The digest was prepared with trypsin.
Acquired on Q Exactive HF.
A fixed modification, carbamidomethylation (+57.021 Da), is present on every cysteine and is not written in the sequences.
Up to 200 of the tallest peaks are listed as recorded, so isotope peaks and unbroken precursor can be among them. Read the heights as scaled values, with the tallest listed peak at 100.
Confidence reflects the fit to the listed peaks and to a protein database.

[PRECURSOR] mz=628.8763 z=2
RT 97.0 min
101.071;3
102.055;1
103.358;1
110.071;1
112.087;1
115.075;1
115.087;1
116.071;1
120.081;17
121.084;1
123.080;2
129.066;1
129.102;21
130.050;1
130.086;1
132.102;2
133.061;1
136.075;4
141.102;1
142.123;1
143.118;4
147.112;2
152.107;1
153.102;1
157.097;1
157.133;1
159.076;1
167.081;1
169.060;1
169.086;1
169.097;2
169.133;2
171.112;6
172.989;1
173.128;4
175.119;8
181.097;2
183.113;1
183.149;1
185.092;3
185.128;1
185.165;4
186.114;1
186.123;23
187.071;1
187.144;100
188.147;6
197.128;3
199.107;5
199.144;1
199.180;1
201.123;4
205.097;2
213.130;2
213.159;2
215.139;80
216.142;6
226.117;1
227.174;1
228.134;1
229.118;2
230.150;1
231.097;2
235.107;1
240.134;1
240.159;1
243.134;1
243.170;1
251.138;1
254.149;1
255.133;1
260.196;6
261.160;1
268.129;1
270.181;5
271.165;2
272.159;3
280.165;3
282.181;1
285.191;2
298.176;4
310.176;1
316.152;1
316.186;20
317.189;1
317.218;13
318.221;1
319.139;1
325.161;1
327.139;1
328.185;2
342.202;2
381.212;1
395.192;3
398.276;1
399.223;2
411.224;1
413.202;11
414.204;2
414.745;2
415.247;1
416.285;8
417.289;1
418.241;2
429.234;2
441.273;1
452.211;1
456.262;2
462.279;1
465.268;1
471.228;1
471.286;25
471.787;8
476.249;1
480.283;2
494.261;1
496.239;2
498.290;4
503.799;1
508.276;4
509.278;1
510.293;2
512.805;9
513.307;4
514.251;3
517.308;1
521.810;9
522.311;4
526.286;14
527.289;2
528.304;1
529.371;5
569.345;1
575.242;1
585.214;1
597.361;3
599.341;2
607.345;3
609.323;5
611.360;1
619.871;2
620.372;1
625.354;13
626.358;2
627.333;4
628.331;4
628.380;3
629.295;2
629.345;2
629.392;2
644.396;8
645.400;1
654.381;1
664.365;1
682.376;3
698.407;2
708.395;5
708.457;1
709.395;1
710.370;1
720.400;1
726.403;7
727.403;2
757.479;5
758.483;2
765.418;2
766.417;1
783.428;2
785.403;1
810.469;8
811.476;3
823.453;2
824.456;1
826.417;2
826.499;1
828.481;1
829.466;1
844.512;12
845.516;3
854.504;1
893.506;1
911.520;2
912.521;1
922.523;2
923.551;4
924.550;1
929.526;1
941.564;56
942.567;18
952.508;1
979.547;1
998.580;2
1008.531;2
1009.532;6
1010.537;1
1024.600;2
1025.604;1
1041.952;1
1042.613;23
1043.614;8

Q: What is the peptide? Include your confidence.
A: TITPSLDLVGKI
Confidence in the match: almost certain, 99%
Not ruled out: none in contention

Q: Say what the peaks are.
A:
* 132.102 = y1
* 260.196 = y2
* 317.218 = y3
* 416.285 = y4
* 529.371 = y5
* 644.396 = y6
* 757.479 = y7
* 844.512 = y8
* 941.564 = y9
* 471.286 = y9(2+)
* 1042.613 = y10
* 521.810 = y10(2+)
* 215.139 = b2
* 316.186 = b3
* 243.170 = y2-NH3
* 398.276 = y4-H2O
* 826.499 = y8-H2O
* 923.551 = y9-H2O
* 462.279 = y9-H2O(2+)
* 1024.600 = y10-H2O
* 512.805 = y10-H2O(2+)
* 569.345 = y11-H2O(2+)
* 197.128 = b2-H2O
* 298.176 = b3-H2O
* 710.370 = b7-H2O
* 823.453 = b8-H2O
* 922.523 = b9-H2O
* 979.547 = b10-H2O
* 187.144 = a2
* 619.871 = prec-H2O(2+)
* 129.102 = internal VG-CO
* 157.097 = internal VG
* 167.081 = internal PS-H2O
* 171.112 = internal TP-CO
* 173.128 = internal SL-CO
* 181.097 = internal TP-H2O
* 183.113 = internal SL-H2O
* 185.092 = internal PS
* 185.165 = internal LV-CO
* 186.123 = internal GK
* 199.107 = internal TP
* 201.123 = internal SL
* 213.159 = internal LV
* 229.118 = internal LD
* 270.181 = internal LVG
* 285.191 = internal VGK
* 316.152 = internal SLD
* 328.185 = internal DLV
* 342.202 = internal LDL
* 399.223 = internal ITPS
* 413.202 = internal PSLD
* 429.234 = internal SLDL
* 441.273 = internal LDLV
* 526.286 = internal PSLDL
* 625.354 = internal PSLDLV
* 188.147 = a2 isotope
* 216.142 = b2 isotope
* 317.189 = b3 isotope
* 318.221 = y3 isotope
* 414.204 = internal PSLD isotope
* 417.289 = y4 isotope
* 471.787 = y9(2+) isotope
* 513.307 = y10-H2O(2+) isotope
* 522.311 = y10(2+) isotope
* 527.289 = internal PSLDL isotope
* 620.372 = prec-H2O(2+) isotope
* 626.358 = internal PSLDLV isotope
* 645.400 = y6 isotope
* 758.483 = y7 isotope
* 824.456 = b8-H2O isotope
* 845.516 = y8 isotope
* 924.550 = y9-H2O isotope
* 942.567 = y9 isotope
* 1025.604 = y10-H2O isotope
* 1043.614 = y10 isotope

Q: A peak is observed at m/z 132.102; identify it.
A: What appears at m/z 132.102 is y1, namely the last residue (I), charge 1+.